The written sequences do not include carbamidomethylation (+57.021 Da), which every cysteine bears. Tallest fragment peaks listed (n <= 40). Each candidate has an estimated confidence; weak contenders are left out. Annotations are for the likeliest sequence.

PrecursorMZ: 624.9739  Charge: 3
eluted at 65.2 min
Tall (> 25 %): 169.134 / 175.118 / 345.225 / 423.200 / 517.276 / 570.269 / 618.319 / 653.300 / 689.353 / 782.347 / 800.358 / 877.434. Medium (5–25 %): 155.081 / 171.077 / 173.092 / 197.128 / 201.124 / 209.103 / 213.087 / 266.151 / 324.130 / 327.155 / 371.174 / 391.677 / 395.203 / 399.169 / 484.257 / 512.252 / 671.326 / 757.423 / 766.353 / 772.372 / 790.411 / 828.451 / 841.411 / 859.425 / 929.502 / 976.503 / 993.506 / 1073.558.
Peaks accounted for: 800.358 (b7); 877.434 (y9); 169.134 (PV-CO internal); 618.319 (y6); 689.353 (y7); 517.276 (y5); 570.269 (b5); 175.118 (y1); 653.300 (b6-H2O); 423.200 (b4); 345.225 (y3); 782.347 (b7-H2O); 790.411 (y8); 391.677 (b7-H2O++); 859.425 (y9-H2O); 197.128 (PV internal); 209.103 (b2); 324.130 (b3); 671.326 (b6); 327.155 (b6-H2O++); 1073.558 (y11); 155.081 (TA-H2O internal); 976.503 (y10); 395.203 (a4); 173.092 (TA internal)
Likeliest peptide: HADVFTEPVSTATGDVAR
Assignment confidence: 99%
Could also be: none close
Formula: C80H125N23O29; Precursor error: -0.8 ppm; Explained intensity: 82%; Bond coverage: 14 of 17; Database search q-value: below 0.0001; Protein: DUF1653 domain-containing protein (Rmet_5830, Q1LAY7); Organism: Cupriavidus metallidurans

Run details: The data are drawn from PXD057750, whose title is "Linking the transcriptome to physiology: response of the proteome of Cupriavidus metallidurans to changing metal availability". Material from Cupriavidus metallidurans CH34 was analysed. The protein sample was treated with trypsin for digestion. Recorded with HCD fragmentation (instrument: Orbitrap Exploris 480).